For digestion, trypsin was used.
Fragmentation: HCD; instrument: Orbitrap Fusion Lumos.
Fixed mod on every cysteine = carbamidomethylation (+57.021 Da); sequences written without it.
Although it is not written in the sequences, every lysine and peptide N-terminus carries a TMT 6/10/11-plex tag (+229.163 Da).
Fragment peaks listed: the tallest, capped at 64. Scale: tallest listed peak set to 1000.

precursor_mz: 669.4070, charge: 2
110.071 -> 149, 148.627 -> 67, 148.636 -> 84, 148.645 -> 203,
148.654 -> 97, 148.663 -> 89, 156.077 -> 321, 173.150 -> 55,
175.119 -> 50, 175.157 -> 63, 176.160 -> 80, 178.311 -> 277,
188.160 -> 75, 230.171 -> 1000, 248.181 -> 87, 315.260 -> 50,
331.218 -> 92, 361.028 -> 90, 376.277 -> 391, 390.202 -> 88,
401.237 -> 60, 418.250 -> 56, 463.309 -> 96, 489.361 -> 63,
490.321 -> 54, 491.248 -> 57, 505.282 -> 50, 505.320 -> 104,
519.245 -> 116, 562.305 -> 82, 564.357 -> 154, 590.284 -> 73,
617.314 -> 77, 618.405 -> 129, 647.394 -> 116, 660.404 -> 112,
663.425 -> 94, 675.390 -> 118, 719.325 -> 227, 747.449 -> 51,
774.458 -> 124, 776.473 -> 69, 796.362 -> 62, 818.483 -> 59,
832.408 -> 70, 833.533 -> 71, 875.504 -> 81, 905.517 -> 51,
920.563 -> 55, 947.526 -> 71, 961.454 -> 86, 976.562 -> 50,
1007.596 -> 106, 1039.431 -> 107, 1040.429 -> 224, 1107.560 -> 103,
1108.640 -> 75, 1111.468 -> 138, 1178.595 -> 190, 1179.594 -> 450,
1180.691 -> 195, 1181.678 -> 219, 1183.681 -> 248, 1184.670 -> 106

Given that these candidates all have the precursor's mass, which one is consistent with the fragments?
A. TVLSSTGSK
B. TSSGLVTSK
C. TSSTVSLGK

Chosen: B (TSSGLVTSK).

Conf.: 99%
Explained peaks:
m/z 230.171: whole tag
m/z 331.218: b1
m/z 376.277: y1
m/z 418.250: b2
m/z 463.309: y2
m/z 505.282: b3
m/z 562.305: b4
m/z 564.357: y3
m/z 647.394: a5
m/z 660.404: precursor-H2O^2
m/z 663.425: y4
m/z 675.390: b5
m/z 774.458: b6
m/z 833.533: y6
m/z 875.504: b7
m/z 920.563: y7
m/z 1007.596: y8
Probable co-eluting peptide: CEAEIEK/2 at m/z 668.86, with y2 505.320, b2 519.245, b3 590.284, y3 618.405, b4 719.325, y4 747.449, y5 818.483, b5 832.408, y6 947.526, b6 961.454